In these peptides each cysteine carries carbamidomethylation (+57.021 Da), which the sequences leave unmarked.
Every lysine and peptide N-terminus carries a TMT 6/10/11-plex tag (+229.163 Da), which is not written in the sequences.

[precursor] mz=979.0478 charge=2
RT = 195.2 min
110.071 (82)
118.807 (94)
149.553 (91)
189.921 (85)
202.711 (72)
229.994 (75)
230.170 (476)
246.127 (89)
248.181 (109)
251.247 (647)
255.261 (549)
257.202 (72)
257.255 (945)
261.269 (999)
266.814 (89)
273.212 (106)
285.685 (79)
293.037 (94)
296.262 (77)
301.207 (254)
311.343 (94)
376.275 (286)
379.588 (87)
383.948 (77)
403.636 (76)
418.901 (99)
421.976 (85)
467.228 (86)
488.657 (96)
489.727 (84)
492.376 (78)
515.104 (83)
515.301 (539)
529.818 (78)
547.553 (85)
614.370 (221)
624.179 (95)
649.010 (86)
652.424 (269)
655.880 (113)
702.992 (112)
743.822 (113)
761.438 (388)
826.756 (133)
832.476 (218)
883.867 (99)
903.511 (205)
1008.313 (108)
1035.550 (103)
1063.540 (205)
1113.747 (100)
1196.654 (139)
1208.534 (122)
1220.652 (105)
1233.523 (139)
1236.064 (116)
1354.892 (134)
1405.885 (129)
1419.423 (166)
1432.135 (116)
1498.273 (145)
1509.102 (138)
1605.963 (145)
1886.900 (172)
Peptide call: AVDVFAACIEYLK, 0.99
Theoretical neutral mass: 1956.0796 Da
Matched intensity: 30%
Backbone bonds with an ion: 9 of 12
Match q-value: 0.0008
Protein: PH domain-containing protein (MGAL_10B044939, A0A8B6BYC6)
Observed mass: 1956.081 Da
Ion assignments: y1 376.275 | y3 652.424 | y8 1196.654 | b1 301.207 | b3 515.301 | b4 614.370 | b5 761.438 | b6 832.476 | b7 903.511 | b8 1063.540 | a1 273.212 | a8 1035.550 | cleaved tag 230.170

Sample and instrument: This one is from Mytilus galloprovincialis. Digestion was done with trypsin. Measured on LTQ Orbitrap Elite.